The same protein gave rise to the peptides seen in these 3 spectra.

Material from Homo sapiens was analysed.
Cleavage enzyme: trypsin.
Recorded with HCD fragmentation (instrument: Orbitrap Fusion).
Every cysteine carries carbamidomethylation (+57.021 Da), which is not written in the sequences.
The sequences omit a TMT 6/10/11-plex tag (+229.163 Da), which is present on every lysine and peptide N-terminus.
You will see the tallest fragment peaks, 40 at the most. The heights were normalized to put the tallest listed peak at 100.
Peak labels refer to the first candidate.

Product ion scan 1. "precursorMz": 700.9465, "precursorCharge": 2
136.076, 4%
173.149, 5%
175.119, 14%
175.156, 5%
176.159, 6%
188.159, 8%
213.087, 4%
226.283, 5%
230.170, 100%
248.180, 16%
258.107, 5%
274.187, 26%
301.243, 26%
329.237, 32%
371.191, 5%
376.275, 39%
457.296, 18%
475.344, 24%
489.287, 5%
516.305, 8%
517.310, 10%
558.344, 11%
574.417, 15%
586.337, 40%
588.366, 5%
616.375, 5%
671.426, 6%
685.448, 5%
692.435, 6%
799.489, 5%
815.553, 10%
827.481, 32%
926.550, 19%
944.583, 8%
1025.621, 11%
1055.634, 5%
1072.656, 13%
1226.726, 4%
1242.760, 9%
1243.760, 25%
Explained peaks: y1 +K = 376.275; y2 +V = 475.344; y3 +V = 574.417; y5 +IQ = 815.553; y7 +QE = 1072.656; b1 +V = 329.237; b2 +Q = 457.296; b3 +E = 586.337; b5 +IQ = 827.481; b6 +V = 926.550; b7 +V = 1025.621; y4-NH3 = 685.448; y7-NH3 = 1055.634; a1 = 301.243; a3 = 558.344; a5 = 799.489; precursor-NH3++ = 692.435; internal QE = 258.107; internal QEI = 371.191; tag ion = 230.170
Candidates:
* VQEIQVVK, 99%

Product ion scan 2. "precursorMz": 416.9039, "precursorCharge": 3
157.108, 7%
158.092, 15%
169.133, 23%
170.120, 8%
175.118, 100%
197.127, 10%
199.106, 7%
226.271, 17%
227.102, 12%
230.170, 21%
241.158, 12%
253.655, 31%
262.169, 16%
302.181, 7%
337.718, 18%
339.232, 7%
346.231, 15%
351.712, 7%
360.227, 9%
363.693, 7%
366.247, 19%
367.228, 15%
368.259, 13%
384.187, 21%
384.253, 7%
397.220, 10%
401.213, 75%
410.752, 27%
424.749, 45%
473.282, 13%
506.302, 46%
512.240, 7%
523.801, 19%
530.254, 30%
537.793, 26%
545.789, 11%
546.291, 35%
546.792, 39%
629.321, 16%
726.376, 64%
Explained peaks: y1 +R = 175.118; y3 +PE = 401.213; y4 +E = 530.254; y5 +V = 629.321; y6 +P = 726.376; y6++ = 363.693; b1 +H = 367.228; b2++ +R = 262.169; b4++ +PV = 360.227; b5++ +E = 424.749; b6++ +P = 473.282; b7++ +E = 537.793; y1-H2O = 157.108; y1-NH3 = 158.092; y3-NH3 = 384.187; y4-H2O = 512.240; b2-NH3 = 506.302; b2-NH3++ = 253.655; b3-NH3++ = 302.181; b4-NH3++ = 351.712; a1 = 339.232; internal PV-CO = 169.133; internal PV = 197.127; internal EP-CO = 199.106; internal EP = 227.102; tag ion = 230.170
Candidates:
* HRPVEPER, 99%

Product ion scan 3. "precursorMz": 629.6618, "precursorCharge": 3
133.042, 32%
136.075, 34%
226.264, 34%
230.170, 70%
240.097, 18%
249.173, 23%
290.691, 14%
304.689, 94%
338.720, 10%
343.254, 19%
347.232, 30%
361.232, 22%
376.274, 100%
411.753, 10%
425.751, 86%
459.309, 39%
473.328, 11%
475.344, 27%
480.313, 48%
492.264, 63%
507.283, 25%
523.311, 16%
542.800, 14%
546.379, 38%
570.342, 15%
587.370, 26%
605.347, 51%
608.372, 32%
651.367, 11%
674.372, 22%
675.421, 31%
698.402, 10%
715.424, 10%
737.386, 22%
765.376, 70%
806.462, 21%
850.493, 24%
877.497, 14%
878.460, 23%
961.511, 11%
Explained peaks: y1 +K = 376.274; y2 +M[+15.9949] = 523.311; y3 +Q = 651.367; b2 +FD = 492.264; b3 +L = 605.347; b4 +C = 765.376; b5 +L = 878.460; y2-CH4SO = 459.309; y3-CH4SO = 587.370; y4-CH4SO = 715.424; a4 = 737.386; C(cam) immonium = 133.042; tag ion = 230.170
Candidates:
* FDLCLTEQQM[+15.9949]K, 99%

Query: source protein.
Large ribosomal subunit protein bL19m (MRPL19, P49406).

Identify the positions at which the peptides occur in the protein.
HRPVEPER (66-73), VQEIQVVK (171-178), FDLCLTEQQMK (245-255).

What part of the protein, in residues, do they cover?
9% coverage, from 27 of 292 residues.